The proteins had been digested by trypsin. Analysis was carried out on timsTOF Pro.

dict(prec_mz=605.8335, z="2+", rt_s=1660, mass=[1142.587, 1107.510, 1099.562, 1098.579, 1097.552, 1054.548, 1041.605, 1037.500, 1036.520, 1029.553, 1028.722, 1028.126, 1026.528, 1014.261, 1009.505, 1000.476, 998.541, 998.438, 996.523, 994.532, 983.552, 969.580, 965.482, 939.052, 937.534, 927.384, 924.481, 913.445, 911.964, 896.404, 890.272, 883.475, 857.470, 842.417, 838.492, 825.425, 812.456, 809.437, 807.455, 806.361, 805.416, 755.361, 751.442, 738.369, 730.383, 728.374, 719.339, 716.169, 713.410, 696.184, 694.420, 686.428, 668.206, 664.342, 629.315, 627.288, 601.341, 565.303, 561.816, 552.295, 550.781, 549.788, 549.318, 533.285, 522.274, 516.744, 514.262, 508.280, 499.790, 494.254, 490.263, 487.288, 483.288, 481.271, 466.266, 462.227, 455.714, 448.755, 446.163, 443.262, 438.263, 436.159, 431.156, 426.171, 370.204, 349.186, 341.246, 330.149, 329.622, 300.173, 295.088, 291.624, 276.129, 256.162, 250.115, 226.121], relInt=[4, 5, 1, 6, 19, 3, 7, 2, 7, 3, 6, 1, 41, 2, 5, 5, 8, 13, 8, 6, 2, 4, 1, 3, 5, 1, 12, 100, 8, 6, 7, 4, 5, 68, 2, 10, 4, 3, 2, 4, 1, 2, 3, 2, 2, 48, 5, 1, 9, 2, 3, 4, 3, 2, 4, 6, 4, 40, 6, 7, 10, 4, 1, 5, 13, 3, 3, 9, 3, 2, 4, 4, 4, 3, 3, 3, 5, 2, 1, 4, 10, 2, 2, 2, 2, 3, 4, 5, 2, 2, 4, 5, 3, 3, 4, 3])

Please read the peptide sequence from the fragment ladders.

With a charge of 2+, the precursor at m/z 605.8335 amounts to 1209.652 Da as a neutral molecule.

The y-ion series, read from the C-terminus, with a start of 19.018 (water plus a proton):
y(n) 508.280: +489.262 = an unresolved gap
y(n) 565.303: +57.023 = G
y(n) 728.374: +163.071 = Y
y(n) 842.417: +114.043 = N
y(n) 913.445: +71.028 = A
y(n) 1026.528: +113.083 = L/I
y(n) 1097.552: +71.024 = A
Beyond the last y ion, up to the whole peptide (MH+): 113.11 = L/I

That gives LALANYG<489.262>; these steps do not settle the rest. Each L may be isoleucine.

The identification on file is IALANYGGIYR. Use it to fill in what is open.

489.262: GIYR, 489.270 by calculation
Calculated mass 1209.651 Da; observed 1209.652 Da.

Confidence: 0.99
Ions assigned: 256.162 -> ALA internal, 370.204 -> ALAN internal, 462.227 -> LANY internal, 466.266 -> b5-NH3+, 483.288 -> b5+, 508.280 -> y4+, 565.303 -> y5+, 629.315 -> b6-NH3+, 728.374 -> y6+, 842.417 -> y7+, 896.404 -> y8-NH3+, 913.445 -> y8+, 1009.505 -> y9-NH3+, 1026.528 -> y9+, 1036.520 -> b10+, 1097.552 -> y10+